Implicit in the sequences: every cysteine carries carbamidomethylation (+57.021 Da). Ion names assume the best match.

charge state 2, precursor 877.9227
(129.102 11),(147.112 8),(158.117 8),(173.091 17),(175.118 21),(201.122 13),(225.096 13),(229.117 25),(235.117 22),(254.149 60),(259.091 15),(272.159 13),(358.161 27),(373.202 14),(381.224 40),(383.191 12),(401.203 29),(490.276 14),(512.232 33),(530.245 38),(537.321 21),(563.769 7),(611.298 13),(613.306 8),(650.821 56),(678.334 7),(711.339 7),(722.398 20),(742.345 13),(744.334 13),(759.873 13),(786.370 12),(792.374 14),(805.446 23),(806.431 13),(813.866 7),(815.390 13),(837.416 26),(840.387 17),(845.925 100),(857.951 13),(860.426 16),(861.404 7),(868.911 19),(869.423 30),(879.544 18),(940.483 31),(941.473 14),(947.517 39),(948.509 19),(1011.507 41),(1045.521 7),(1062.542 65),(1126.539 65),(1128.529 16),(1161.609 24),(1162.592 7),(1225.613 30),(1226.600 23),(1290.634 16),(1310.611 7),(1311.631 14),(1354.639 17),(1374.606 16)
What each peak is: y(1) = 147.112 | y(3) = 381.224 | y(4) = 537.321 | y(6) = 722.398 | y(8) = 940.483 | y(9) = 1011.507 | y(10) = 1126.539 | y(10)^2 = 563.769 | y(11) = 1225.613 | y(11)^2 = 613.306 | y(12) = 1354.639 | y(13)^2 = 742.345 | b(2) = 173.091 | b(3) = 272.159 | b(4) = 401.203 | b(5) = 530.245 | b(7) = 744.334 | b(8) = 815.390 | b(13) = 1374.606 | y(1)-18 = 129.102 | y(9)-64 = 947.517 | y(10)-64 = 1062.542 | y(11)-64 = 1161.609 | b(3)-18 = 254.149 | b(4)-18 = 383.191 | b(5)-18 = 512.232 | b(6)-18 = 611.298 | prec-64^2 = 845.925 | prec-18^2 = 868.911 | prec-17^2 = 869.423 | int. TV = 201.122 | int. VE = 229.117 | int. PH = 235.117 | int. EE = 259.091 | int. VEE = 358.161
Peptide candidates:
* ATVEEVDAAM(+15.99)NARPHK [99%]
Mods: oxidation on M10 | Elemental formula: C72H119N23O26S | Calculated mass: 1753.8417 Da | Mass error: -6.2 ppm | Bond coverage: 11 of 15 | Precursor neutral mass: 1753.831 Da

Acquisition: Sample from Homo sapiens. The sample: run type: fraction series; strain: HEK293; material: cells; dose: 250 µg peptide; fraction: 04. Fragmentation: HCD.